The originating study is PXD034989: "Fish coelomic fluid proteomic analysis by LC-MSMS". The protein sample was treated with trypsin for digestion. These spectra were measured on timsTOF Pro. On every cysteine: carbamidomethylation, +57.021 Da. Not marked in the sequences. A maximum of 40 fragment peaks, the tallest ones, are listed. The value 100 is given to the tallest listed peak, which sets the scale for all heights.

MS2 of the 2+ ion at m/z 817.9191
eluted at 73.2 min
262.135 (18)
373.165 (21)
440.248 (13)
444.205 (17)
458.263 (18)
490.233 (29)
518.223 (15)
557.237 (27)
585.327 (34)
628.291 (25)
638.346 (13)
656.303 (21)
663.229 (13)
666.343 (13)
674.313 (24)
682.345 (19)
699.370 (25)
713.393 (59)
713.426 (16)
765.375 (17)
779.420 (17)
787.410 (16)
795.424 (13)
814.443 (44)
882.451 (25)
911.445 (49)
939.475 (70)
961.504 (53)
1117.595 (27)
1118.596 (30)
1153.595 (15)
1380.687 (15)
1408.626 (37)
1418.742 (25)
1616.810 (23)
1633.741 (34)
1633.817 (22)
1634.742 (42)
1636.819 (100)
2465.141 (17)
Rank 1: SEMGLGVFTQPIEAR
Confidence: strong
Mods: none | Error: +6.3 ppm | Explained intensity: 38% | Bonds covered: 6 of 14 | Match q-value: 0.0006 | Precursor neutral mass: 1633.824 Da | Order not fixed by the main ion series: S1-E2, M3-L5, G6-V7, P11-R15
Marked peaks:
  585.33 y5
  713.39 y6 +Q
  814.44 y7 +T
  961.50 y8 +F
  1117.60 y10 +GV
  1418.74 y13 +MGL
  518.22 b5
  674.31 b7 +GV
  765.38 y14-H2O 2+
  557.24 b6-H2O
  656.30 b7-H2O
  490.23 a5
  440.25 TQPI internal
  1118.60 y10 M+1